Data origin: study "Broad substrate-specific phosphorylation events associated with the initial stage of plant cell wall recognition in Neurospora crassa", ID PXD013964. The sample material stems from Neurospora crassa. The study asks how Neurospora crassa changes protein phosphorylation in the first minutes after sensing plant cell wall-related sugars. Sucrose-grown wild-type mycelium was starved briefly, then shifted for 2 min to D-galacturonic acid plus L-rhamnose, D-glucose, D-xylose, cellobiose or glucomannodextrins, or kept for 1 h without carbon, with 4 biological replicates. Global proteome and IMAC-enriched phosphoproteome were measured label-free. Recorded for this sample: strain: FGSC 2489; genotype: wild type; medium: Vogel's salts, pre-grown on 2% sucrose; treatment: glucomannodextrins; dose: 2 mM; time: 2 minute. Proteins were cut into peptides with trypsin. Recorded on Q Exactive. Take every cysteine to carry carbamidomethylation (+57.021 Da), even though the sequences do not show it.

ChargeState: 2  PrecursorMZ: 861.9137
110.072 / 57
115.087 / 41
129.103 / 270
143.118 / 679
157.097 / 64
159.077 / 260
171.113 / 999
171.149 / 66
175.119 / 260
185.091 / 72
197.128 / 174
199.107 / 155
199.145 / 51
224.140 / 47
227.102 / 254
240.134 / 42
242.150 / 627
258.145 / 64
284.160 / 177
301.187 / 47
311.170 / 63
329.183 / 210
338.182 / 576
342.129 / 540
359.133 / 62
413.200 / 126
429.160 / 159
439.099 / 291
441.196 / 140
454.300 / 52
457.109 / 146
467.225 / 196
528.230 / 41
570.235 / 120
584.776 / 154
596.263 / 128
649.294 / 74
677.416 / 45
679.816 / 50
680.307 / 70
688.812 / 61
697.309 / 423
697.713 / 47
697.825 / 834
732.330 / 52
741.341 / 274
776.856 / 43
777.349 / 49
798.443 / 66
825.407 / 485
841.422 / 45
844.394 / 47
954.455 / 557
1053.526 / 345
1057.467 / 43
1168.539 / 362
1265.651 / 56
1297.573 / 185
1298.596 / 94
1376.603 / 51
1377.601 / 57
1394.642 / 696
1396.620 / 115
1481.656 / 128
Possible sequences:
- GLASPEDVEKTEEYR 99%
Mods: none; Monoisotopic mass: 1721.8108 Da; Error: +1.2 ppm; Matched intensity: 81%; Protein: Orotate phosphoribosyltransferase (ura-5, Q7RVF7); Order taken from the database: G1-L2
Fragment matches:
mz,ion
143.118,a2
157.097,int(SP-CO)
159.077,int(AS)
171.113,b2
175.119,y1
185.091,int(SP)
199.107,int(PE-CO)
224.140,b3-H2O
227.102,int(PE)
240.134,int(EK-H2O)
242.150,b3
258.145,int(EK)
301.187,a4
311.170,b4-H2O
329.183,b4
338.182,y2
342.129,int(PED)
429.160,int(SPED)
441.196,int(PEDV)
467.225,y3
584.776,y9^2
596.263,y4
649.294,y10^2
688.812,y11-H2O^2
697.309,y5
697.825,y11^2
732.330,y12-H2O^2
741.341,y12^2
776.856,y13^2
825.407,y6
954.455,y7
1053.526,y8
1168.539,y9
1297.573,y10
1377.601,y11-NH3
1394.642,y11
1481.656,y12